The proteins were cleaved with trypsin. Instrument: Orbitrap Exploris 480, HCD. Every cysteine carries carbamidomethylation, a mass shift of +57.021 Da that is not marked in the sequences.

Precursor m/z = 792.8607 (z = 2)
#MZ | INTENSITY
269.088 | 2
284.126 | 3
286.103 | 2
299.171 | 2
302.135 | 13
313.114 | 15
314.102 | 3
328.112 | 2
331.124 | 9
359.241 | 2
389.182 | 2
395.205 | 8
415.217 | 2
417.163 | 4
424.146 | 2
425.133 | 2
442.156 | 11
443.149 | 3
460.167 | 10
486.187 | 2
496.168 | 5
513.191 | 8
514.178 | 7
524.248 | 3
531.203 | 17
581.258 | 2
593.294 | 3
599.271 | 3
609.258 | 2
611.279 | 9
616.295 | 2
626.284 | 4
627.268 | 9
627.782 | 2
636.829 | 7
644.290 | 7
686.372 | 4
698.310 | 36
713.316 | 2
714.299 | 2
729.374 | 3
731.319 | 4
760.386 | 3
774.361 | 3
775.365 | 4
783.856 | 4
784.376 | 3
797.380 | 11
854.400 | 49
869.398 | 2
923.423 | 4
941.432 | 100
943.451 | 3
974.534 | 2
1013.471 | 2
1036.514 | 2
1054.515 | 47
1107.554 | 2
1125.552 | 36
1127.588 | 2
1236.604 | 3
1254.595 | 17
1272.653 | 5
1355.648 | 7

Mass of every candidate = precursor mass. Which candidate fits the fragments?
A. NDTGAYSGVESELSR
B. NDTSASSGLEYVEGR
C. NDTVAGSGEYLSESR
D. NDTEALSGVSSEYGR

The peptide is NDTEALSGVSSEYGR (D).

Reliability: confident, 99%
Identified fragments: 284.126 is int(TEA-H2O) | 302.135 is int(TEA) | 313.114 is b3-H2O+ | 331.124 is b3+ | 395.205 is y3+ | 415.217 is int(TEAL) | 417.163 is int(DTEA) | 442.156 is b4-H2O+ | 460.167 is b4+ | 513.191 is b5-H2O+ | 514.178 is b5-NH3+ | 524.248 is y4+ | 531.203 is b5+ | 611.279 is y5+ | 616.295 is a6+ | 626.284 is b6-H2O+ | 644.290 is b6+ | 698.310 is y6+ | 713.316 is b7-H2O+ | 714.299 is b7-NH3+ | 731.319 is b7+ | 783.856 is p-H2O++ | 797.380 is y7+ | 854.400 is y8+ | 869.398 is b9-H2O+ | 923.423 is y9-H2O+ | 941.432 is y9+ | 1036.514 is y10-H2O+ | 1054.515 is y10+ | 1125.552 is y11+ | 1254.595 is y12+ | 1355.648 is y13+